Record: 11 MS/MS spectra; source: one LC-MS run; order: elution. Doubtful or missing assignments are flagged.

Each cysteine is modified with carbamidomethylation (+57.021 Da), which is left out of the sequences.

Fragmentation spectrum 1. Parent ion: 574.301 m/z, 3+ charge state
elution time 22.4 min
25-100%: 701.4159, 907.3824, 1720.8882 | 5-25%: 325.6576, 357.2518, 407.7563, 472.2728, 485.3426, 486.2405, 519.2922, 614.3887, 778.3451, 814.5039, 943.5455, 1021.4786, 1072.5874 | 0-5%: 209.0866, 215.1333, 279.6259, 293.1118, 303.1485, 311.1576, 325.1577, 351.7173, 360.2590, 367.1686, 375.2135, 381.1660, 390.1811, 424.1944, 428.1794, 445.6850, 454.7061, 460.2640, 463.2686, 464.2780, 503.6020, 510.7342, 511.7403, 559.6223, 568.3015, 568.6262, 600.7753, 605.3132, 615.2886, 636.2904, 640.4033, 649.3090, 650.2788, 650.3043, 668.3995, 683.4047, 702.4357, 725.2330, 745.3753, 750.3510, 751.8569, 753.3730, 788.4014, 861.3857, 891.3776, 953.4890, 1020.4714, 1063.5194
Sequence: SRNQYEEISEKPLK
Chance of being right: 0.99
Next best: none
Modifications: none
Intensity explained: 73%
Order not shown by the fragments: S1-Q4, P12-K14
Fragment ions:
293.1118 int(YE)
325.1577 b5++
357.2518 y3
381.1660 b6-NH3++
407.7563 y7++
445.6850 b7-NH3++
463.2686 y8-H2O++
472.2728 y8++
485.3426 y4
486.2405 b4
510.7342 b8++
568.3015 parent-H2O+++
568.6262 parent-NH3+++
614.3887 y5
649.3090 b5
683.4047 y6-H2O
701.4159 y6
750.3510 a6
778.3451 b6
814.5039 y7
907.3824 b7
943.5455 y8
1020.4714 b8
1072.5874 y9
1720.8882 parent

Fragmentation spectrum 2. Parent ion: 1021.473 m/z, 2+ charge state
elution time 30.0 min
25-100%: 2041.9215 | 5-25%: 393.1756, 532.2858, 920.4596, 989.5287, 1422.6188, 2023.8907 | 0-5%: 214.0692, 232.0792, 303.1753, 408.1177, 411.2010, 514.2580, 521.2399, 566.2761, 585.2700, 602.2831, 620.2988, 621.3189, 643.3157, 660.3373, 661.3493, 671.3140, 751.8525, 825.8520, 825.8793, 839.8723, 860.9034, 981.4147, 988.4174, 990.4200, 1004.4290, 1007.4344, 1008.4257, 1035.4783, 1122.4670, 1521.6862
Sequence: ASYAQVGNDTDPYQTQQR
Chance of being right: 0.90
Next best: none
Modifications: none
Intensity explained: 76%
Order not shown by the fragments: A1-Y3, G7-T10, P12-Y13, T15-Q16, Q17-R18
Fragment ions:
303.1753 y2
393.1756 b4
521.2399 b5
532.2858 y4
602.2831 b6-H2O
620.2988 b6
643.3157 y5-NH3
660.3373 y5
860.9034 y15++
920.4596 y7
990.4200 b10-NH3
1007.4344 b10
1035.4783 y8
1122.4670 b11
1422.6188 y12
1521.6862 y13
2041.9215 parent

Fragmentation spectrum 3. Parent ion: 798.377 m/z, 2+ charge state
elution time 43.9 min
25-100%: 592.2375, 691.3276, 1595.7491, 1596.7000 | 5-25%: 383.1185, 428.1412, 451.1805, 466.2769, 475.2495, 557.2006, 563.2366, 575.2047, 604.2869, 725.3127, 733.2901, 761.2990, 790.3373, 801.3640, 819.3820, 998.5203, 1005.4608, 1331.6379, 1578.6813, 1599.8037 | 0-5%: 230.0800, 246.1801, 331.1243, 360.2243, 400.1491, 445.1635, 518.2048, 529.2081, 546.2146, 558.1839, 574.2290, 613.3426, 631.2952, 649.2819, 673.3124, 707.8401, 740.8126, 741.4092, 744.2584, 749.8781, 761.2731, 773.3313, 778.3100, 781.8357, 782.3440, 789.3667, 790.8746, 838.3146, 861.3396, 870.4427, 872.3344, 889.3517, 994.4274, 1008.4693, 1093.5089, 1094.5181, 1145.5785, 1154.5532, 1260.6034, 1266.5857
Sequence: YTADFQEQFYRK
Chance of being right: 0.90
Next best: none
Modifications: none
Intensity explained: 31%
Order not shown by the fragments: Y1-T2, Y10-R11
Fragment ions:
451.1805 b4
466.2769 y3
613.3426 y4
707.8401 y11-H2O++
725.3127 b11++
741.4092 y5
789.3667 parent-H2O++
838.3146 b7-NH3
870.4427 y6
998.5203 y7
1145.5785 y8
1260.6034 y9
1331.6379 y10
1595.7491 parent

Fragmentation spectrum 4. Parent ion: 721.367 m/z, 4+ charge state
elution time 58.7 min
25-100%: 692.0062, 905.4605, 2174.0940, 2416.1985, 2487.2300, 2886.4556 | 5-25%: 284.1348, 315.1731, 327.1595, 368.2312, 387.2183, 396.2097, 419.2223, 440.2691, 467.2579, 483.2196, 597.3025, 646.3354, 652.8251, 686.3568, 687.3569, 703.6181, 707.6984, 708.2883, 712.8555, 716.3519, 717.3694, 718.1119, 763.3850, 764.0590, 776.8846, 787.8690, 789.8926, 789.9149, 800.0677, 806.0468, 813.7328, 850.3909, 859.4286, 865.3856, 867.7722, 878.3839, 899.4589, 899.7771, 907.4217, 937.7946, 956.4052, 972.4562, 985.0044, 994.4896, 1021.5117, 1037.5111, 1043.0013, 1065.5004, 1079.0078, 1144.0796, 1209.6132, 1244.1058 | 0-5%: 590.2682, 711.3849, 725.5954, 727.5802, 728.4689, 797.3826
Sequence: APNLAELTSNGVHEGTNRYEIGNANLK
Chance of being right: 0.90
Next best: none
Modifications: none
Intensity explained: 46%
Order not shown by the fragments: N3-L4, T8-H13, E14-T16, N17-R18, Y19-K27
Fragment ions:
467.2579 b5
646.3354 y11++
652.8251 b13++
716.3519 y13-H2O++
787.8690 b16-NH3++
789.8926 y14++
806.0468 y22+++
899.4589 y16-NH3++
905.4605 y25+++
937.7946 y26+++
994.4896 b10-NH3
1021.5117 y9
1079.0078 y20-NH3++
1144.0796 y21++
1244.1058 y23++
2174.0940 y20
2416.1985 y22
2487.2300 y23

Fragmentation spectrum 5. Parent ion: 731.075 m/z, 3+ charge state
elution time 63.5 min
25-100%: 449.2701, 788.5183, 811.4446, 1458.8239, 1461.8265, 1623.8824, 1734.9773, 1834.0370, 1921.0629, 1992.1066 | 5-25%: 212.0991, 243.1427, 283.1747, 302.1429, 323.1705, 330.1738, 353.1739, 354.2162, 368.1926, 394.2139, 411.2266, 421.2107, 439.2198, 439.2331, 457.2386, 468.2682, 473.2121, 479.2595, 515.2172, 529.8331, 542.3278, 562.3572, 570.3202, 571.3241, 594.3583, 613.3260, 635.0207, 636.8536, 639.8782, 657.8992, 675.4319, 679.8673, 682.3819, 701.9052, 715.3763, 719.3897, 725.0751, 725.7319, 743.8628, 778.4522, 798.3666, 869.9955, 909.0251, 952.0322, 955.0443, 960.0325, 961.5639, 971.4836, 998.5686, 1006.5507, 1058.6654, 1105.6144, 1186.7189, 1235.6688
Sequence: GAAASVLYGSQGANGVILLSSKK
Chance of being right: 0.99
Next best: none
Modifications: none
Intensity explained: 56%
Order not shown by the fragments: G1-A3, G9-S10, G12-A13, N14-V16, S20-K23
Fragment ions:
439.2331 b6-H2O
449.2701 y4
457.2386 b6
529.8331 y10++
542.3278 a7
562.3572 y5
570.3202 b7
657.8992 y13++
675.4319 y6
715.3763 b8-H2O
725.0751 parent-H2O+++
788.5183 y7
811.4446 y16++
909.0251 y18-NH3++
952.0322 y19-H2O++
1058.6654 y10
1186.7189 y12
1458.8239 y15
1734.9773 y17
1834.0370 y18
1921.0629 y19
1992.1066 y20

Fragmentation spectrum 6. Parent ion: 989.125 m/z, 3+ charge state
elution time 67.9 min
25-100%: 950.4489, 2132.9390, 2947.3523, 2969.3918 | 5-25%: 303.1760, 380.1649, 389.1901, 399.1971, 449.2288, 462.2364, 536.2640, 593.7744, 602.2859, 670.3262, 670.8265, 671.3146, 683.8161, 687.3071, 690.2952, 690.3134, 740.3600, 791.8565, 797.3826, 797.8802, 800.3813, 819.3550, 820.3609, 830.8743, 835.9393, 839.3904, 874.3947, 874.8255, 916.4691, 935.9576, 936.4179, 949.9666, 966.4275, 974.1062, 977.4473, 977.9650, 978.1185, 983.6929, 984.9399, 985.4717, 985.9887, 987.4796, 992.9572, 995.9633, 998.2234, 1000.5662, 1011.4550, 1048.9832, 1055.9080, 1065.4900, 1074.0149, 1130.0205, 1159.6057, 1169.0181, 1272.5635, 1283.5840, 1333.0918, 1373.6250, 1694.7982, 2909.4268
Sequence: RQTDLSNVSSDYLNTGFTFEDNGTQR
Chance of being right: 0.90
Next best: none
Modifications: none
Intensity explained: 32%
Order not shown by the fragments: R1-D11, G16-T18, D21-T24, Q25-R26
Fragment ions:
303.1760 y2
399.1971 b7-H2O++
449.2288 b8-NH3++
536.2640 b10-NH3++
593.7744 b11-NH3++
602.2859 b11++
683.8161 b12++
690.3134 y6
740.3600 b13++
791.8565 y14-NH3++
797.3826 b14++
797.8802 b14++ M+1
800.3813 y14++
819.3550 y7
839.3904 b15-NH3++
966.4275 y8
1065.4900 b19-NH3++
1074.0149 b19++
1130.0205 b20-NH3++
1272.5635 b23-H2O++
1694.7982 b15
2132.9390 y19-H2O

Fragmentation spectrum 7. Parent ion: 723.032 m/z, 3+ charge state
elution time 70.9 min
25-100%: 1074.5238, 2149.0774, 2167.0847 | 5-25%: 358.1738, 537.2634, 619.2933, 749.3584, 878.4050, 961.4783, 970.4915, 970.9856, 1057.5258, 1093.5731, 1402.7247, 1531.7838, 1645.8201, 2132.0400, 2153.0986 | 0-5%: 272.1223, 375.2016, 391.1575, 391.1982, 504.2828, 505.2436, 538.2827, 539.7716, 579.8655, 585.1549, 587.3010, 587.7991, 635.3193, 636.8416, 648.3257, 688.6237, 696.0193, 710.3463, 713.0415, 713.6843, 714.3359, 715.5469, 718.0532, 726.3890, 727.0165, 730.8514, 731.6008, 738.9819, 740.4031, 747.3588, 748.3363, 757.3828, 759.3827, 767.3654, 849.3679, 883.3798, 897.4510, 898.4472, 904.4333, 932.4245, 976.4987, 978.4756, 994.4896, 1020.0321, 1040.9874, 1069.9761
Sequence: QVFFNETKVPVENMLSER
Chance of being right: 0.99
Next best: none
Modifications: none
Intensity explained: 54%
Order not shown by the fragments: T7-K8, P10-V11, S16-R18
Fragment ions:
358.1738 b3-NH3
375.2016 b3
391.1982 y3
504.2828 y4
505.2436 b4-NH3
538.2827 b9-H2O++
587.3010 y10++
587.7991 y10++ M+1
619.2933 b5-NH3
635.3193 y5
636.8416 b11-NH3++
747.3588 b6-H2O
748.3363 b6-NH3
749.3584 y6
757.3828 y13-H2O++
849.3679 b7-NH3
878.4050 y7
961.4783 y16-H2O++
970.4915 y16++
970.9856 y16++ M+1
976.4987 b8-H2O
994.4896 b8
1020.0321 y17++
1074.5238 y9
1093.5731 b9
1402.7247 y12
1531.7838 y13
1645.8201 y14
2167.0847 parent

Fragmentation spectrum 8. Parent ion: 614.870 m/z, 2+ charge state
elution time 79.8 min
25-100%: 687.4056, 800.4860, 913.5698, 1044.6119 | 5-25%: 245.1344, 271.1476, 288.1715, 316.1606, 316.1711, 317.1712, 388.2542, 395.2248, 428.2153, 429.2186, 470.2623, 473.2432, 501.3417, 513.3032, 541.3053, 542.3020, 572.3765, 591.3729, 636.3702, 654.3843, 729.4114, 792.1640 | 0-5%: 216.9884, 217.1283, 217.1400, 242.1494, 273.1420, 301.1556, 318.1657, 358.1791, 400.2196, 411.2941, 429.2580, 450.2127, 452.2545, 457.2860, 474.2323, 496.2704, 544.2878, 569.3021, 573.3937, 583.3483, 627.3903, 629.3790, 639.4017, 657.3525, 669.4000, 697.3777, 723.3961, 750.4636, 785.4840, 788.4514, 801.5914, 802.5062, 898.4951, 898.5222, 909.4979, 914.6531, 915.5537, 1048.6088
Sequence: AIMIIDALGALK
Chance of being right: 0.99
Next best: none
Modifications: none
Intensity explained: 60%
Order not shown by the fragments: A1-I2, A10-K12
Fragment ions:
242.1494 int(ALG)
288.1715 a3
316.1711 b3
388.2542 y4
429.2580 b4
457.2860 y9++
473.2432 int(MIID)
501.3417 y5
572.3765 y6
657.3525 b6
669.4000 y7-H2O
687.4056 y7
800.4860 y8
898.4951 b9
913.5698 y9
1044.6119 y10

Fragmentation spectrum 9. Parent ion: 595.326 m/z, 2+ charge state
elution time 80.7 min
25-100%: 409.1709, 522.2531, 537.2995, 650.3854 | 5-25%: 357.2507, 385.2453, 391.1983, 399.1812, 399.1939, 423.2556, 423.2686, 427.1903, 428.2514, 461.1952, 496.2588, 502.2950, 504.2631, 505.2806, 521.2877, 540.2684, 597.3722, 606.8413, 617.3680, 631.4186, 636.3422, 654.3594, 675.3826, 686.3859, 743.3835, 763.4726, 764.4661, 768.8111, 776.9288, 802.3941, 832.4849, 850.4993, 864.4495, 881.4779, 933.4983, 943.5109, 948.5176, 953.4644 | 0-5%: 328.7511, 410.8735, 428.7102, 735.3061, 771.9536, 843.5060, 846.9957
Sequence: (-17.03)-QLDSLLNIYK
Chance of being right: 0.99
Next best: none
Modifications: cyclisation to pyroglutamate on the N-terminus
Intensity explained: 51%
Order not shown by the fragments: Q1-D3, I8-K10
Fragment ions:
391.1983 int(NIY)
409.1709 b4-H2O
423.2556 y3
427.1903 b4
428.2514 int(SLLN)
522.2531 b5-H2O
537.2995 y4
540.2684 b5
650.3854 y5
763.4726 y6
832.4849 y7-H2O
850.4993 y7
948.5176 y8-NH3

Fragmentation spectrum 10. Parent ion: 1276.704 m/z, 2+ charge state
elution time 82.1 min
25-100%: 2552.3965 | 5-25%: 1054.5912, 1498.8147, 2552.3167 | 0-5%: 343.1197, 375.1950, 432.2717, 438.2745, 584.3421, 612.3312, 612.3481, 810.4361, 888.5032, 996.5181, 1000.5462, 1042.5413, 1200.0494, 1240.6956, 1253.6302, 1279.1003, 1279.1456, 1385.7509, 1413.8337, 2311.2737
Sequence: IEQGLAPTSVFELLPAPTGSIGNIK
Chance of being right: 0.60
Next best: other (0.40)
Fragment ions:
584.3421 y12++
612.3312 b6
810.4361 b8
1054.5912 y11
1385.7509 b13
1498.8147 b14
2552.3965 parent

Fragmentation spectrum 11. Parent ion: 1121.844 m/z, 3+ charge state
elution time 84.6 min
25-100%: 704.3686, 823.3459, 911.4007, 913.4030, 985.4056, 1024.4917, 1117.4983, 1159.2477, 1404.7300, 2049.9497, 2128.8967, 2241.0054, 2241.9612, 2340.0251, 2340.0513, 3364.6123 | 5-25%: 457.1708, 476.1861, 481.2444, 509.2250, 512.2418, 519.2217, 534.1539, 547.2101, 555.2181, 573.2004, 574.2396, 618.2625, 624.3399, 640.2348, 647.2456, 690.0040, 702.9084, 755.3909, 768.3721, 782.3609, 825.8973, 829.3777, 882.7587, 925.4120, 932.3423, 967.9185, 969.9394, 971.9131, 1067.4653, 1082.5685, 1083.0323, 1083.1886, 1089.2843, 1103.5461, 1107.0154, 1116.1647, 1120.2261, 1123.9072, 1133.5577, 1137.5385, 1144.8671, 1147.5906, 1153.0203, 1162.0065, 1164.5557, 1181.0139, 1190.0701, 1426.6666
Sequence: DMTQAAGFYNTLLECDEPALVIECLNGYR
Chance of being right: 0.90
Next best: none
Modifications: only the fixed ones
Intensity explained: 33%
Order not shown by the fragments: D1-Q4, G7-Y9, N10-L13, E14-E17, P18-L20, C24-R29
Fragment ions:
476.1861 b4
519.2217 a5
534.1539 int(ECDE)
547.2101 b5
618.2625 b6
782.3609 y6
911.4007 y7
985.4056 b9
1024.4917 y8
1116.1647 parent-NH3+++
1190.0701 y20++
1404.7300 y12
1426.6666 b13
2241.0054 b20
2340.0513 b21

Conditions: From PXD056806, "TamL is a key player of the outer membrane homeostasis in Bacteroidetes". Sample from Flavobacterium johnsoniae. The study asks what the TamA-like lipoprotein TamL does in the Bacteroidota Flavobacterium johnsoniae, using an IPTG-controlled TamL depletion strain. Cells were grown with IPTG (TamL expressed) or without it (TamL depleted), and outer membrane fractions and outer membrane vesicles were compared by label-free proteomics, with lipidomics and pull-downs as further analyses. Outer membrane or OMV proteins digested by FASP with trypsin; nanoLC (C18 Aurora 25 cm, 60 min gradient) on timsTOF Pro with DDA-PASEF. The protease used was trypsin. These spectra were measured on timsTOF Pro.